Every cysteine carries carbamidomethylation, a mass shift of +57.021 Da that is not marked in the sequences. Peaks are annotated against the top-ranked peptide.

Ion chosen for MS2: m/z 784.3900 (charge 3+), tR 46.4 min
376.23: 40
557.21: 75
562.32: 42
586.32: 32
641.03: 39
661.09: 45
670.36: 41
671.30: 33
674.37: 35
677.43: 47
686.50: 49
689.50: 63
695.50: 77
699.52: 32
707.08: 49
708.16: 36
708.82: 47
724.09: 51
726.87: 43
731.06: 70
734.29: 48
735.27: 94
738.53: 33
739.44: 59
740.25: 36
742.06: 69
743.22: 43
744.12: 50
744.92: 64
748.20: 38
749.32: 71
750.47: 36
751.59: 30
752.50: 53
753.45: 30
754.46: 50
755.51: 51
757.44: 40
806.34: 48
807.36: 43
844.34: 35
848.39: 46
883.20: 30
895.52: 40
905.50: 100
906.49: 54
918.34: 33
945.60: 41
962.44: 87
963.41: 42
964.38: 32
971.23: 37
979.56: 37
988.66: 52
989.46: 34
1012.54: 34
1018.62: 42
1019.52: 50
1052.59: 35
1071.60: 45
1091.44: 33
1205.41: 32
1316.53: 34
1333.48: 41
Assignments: 376.23: y4, 562.32: y6, 677.43: y7, 695.50: b14^2, 724.09: y15^2, 734.29: y8, 752.50: b15^2, 806.34: b8, 848.39: y9, 895.52: b18^2, 905.50: b9, 906.49: b9+i, 962.44: y10, 963.41: y10+i, 988.66: b20^2, 1018.62: b10, 1052.59: b22^2, 1091.44: y11, 1205.41: y12, 1333.48: y14
Top candidate: GVHVISVNVLGANENNGDGEGATK
Assignment confidence: 0.99
Mods: none
Formula: C97H159N31O37
Mass error: -1.3 ppm
Matched intensity: 34%
Bonds covered: 12 of 23
Protein: Sm protein B (C4B63_9g247, A0A2V2VT17)
Location: 70-93
Taxon: Trypanosoma cruzi
Measured neutral mass: 2350.148 Da
Residues whose order the peaks leave open: G1-N8, G11-A12, G19-E20, G21-A22, T23-K24

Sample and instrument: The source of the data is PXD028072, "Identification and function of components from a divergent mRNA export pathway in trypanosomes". The biological source of the sample is Trypanosoma cruzi Dm28c. Experimental condition: strain: Dm28c; treatment: pull-down bait TcSub2. Proteins were subjected to digestion with trypsin. The mass spectrometer was LTQ Orbitrap XL ETD. Fragment tolerance: 0.5 m/z.